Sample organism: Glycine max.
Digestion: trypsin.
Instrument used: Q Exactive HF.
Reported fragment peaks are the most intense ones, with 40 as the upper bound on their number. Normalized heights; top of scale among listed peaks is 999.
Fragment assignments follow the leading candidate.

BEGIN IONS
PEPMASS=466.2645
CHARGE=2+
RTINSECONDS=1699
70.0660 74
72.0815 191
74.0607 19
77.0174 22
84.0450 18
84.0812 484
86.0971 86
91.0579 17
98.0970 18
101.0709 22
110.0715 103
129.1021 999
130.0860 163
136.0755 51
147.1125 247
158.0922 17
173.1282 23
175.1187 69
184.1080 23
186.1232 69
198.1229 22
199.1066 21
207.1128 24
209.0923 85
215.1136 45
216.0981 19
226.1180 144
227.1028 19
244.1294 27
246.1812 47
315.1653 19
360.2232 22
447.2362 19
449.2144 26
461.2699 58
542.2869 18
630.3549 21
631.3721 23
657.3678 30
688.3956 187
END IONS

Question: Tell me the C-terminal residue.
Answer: Lysine, written K.

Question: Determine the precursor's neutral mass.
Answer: First m/z − 1.00728, then × 2: 930.514 Da.

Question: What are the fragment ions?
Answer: 72.0815 -> V immonium; 74.0607 -> T immonium; 84.0812 -> K-NH3 immonium; 129.1021 -> y1-H2O; 130.0860 -> y1-NH3; 147.1125 -> y1; 226.1180 -> b2-H2O; 227.1028 -> b2-NH3; 244.1294 -> b2; 246.1812 -> y2; 315.1653 -> int VTN; 360.2232 -> y3; 461.2699 -> y4; 631.3721 -> y6; 688.3956 -> y7

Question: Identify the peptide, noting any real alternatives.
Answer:
1. DKGAVTNVK	0.99

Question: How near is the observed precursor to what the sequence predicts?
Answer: A theoretical m/z of 466.2640 puts the error at +1.1 ppm.

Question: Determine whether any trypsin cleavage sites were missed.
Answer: 1 in total, after K2.